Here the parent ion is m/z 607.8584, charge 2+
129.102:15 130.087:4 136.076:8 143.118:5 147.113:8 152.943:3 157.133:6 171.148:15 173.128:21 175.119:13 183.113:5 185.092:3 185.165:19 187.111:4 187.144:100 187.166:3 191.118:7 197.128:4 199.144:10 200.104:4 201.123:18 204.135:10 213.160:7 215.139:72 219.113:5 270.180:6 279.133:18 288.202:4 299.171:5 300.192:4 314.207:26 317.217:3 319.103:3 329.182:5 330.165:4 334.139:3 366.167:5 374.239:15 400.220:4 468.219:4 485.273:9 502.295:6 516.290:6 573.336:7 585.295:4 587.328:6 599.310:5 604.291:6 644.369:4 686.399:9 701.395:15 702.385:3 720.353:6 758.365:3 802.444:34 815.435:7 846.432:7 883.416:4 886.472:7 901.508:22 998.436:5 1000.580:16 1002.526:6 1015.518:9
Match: TIVVTGAAQGIGK, 99%
Mods: none
Molecular formula: C53H95N15O17
Monoisotopic mass: 1213.7030 Da
Share of listed intensity explained: 71%
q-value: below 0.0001
Protein match: 3-oxoacyl-(Acyl-carrier-protein) reductase (3-ketoacyl-acyl carrier protein reductase) (Rmet_5524, Q1LBU3)
Protein positions: 11-23
Neutral mass: 1213.702 Da
Order not shown by the fragments: T1-I2
Peak identities: 147.113 y1, 204.135 y2, 317.217 y3, 374.239 y4, 502.295 y5, 573.336 y6, 644.369 y7, 701.395 y8, 802.444 y9, 901.508 y10, 1000.580 y11, 215.139 b2, 314.207 b3, 129.102 y1-H2O, 130.087 y1-NH3, 187.111 y2-NH3, 300.192 y3-NH3, 485.273 y5-NH3, 197.128 b2-H2O, 187.144 a2, 171.148 VV-CO internal, 173.128 VT-CO internal, 183.113 VT-H2O internal, 185.165 IV-CO internal, 199.144 VV internal, 200.104 AQ internal, 201.123 VT internal, 213.160 IV internal, 299.171 QGI internal, 329.182 VTGA internal
Probable co-eluting peptide: AFDYISESER/2 at m/z 608.78, with 175.119 y1, 219.113 b2, 334.139 b3, 720.353 y6, 883.416 y7, 998.436 y8

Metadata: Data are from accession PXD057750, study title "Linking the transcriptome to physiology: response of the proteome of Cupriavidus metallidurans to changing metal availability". The biological material was derived from Cupriavidus metallidurans CH34. Sample conditions: medium: Tris-buffered mineral salt medium with sodium gluconate. Enzymatic digestion was performed using trypsin. Instrument = Orbitrap Exploris 480; fragmentation = HCD.